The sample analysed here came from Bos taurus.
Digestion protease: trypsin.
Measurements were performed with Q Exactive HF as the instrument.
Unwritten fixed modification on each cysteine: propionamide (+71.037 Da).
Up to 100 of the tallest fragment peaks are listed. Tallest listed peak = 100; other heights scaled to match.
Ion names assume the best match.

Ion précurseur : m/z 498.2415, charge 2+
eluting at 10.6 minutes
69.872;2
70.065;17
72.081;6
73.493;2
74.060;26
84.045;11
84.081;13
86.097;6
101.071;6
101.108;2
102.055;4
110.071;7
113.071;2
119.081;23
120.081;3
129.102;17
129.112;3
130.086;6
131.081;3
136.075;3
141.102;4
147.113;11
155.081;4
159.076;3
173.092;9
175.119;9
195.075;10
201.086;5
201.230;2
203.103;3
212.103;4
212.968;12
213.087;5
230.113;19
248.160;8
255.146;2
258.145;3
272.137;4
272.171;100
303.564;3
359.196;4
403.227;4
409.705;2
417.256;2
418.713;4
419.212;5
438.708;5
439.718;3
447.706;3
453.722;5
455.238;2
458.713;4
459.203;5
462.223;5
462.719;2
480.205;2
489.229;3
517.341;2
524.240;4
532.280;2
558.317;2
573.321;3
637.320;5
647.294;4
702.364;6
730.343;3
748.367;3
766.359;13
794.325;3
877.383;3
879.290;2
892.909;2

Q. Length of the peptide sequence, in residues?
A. 8 residues.

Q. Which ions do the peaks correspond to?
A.
m/z 147.113: y1 +K
m/z 248.160: y2 +T
m/z 524.240: y4 +M[Oxidation]E
m/z 637.320: y5 +L
m/z 766.359: y6 +E
m/z 230.113: b2 +TQ
m/z 129.102: y1-H2O
m/z 130.086: y1-NH3
m/z 359.196: y3-H2O
m/z 573.321: y5-CH4SO
m/z 702.364: y6-CH4SO
m/z 438.708: y7-H2O^2
m/z 212.103: b2-H2O
m/z 213.087: b2-NH3
m/z 74.060: a1
m/z 489.229: precursor-H2O^2
m/z 84.045: imm. E-H2O
m/z 84.081: imm. K-NH3
m/z 86.097: imm. L/I
m/z 101.071: imm. Q
m/z 101.108: imm. K
m/z 102.055: imm. E

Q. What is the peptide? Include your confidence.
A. TQELM[Oxidation]ETK, probability 99%